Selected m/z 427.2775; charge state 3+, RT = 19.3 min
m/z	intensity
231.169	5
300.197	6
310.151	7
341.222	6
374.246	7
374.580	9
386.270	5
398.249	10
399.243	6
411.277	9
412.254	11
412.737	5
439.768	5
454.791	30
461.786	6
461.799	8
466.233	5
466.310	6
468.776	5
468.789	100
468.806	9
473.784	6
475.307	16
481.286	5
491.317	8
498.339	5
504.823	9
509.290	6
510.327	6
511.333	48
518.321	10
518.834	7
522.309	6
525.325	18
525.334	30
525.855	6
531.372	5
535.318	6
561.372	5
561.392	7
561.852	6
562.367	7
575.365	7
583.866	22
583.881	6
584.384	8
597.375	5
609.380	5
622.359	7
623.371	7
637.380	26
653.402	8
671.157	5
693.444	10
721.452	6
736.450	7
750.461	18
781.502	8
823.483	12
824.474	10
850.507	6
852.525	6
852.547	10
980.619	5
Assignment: LSVKAKTAHIVL
Estimated confidence: 99%
Mods: none
Molecular formula: C59H106N16O15
Theoretical neutral mass: 1278.8024 Da
Mass error: +6.5 ppm
Bond coverage: 7 of 11
Protein: Carbamoyl-phosphate synthase [ammonia], mitochondrial (Cps1, Q8C196)
Residues: 39-50
Neutral mass: 1278.811 Da
Peaks accounted for: y2 (231.17), y6 (653.40), y7 (781.50), y8 (852.53), y9 (980.62), y11^2+ (583.87), b3 (300.20), b9^2+ (468.79), b10^2+ (525.33), int(TAH) (310.15)

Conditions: Sample: Mus musculus. The sample: material: liver; extract: endogenous peptide extract. Protease: none. The experiment used timsTOF HT as its mass spectrometer.